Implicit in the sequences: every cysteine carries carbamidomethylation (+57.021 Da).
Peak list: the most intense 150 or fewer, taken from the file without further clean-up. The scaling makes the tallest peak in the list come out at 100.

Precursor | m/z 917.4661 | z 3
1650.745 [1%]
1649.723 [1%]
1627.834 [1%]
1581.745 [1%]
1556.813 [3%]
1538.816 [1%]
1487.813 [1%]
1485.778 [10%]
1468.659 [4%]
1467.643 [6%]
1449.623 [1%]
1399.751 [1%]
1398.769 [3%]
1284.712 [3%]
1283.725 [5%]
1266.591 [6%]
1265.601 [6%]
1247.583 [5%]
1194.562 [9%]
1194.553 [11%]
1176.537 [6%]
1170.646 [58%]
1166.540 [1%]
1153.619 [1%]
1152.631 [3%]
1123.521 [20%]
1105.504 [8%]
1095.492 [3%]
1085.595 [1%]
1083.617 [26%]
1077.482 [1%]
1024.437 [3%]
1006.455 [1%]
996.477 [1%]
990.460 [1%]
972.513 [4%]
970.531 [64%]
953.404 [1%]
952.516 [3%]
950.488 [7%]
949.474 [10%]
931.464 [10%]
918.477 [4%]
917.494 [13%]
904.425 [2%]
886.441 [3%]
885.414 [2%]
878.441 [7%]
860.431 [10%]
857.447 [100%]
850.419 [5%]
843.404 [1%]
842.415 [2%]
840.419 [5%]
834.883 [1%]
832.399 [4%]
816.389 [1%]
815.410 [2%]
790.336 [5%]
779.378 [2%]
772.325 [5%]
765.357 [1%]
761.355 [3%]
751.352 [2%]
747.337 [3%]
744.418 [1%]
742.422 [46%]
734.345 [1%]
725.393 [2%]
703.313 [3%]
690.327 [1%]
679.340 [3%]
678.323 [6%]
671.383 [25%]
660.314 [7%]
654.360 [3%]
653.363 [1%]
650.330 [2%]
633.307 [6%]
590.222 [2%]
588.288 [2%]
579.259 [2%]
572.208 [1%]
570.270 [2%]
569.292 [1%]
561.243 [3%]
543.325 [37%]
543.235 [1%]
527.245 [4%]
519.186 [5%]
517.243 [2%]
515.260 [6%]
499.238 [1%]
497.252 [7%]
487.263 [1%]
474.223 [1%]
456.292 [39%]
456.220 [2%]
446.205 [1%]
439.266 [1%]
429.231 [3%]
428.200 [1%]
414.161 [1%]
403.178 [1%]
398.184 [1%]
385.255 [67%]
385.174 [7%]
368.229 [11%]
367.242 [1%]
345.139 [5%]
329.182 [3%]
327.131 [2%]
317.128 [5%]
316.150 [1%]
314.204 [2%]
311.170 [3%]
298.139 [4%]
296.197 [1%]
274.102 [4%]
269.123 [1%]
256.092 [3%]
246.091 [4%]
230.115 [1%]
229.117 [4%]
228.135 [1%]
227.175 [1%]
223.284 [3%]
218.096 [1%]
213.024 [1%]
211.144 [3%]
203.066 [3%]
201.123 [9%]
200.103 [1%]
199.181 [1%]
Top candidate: none found
Observed mass: 2749.376 Da

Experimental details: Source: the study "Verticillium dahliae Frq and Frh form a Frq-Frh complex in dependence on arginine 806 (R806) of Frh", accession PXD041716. Species of origin: Verticillium dahliae JR2. Digestion enzyme: trypsin. Acquired on Q Exactive HF. Processing: isotope clusters collapsed and converted to charge 1; other peaks left as measured.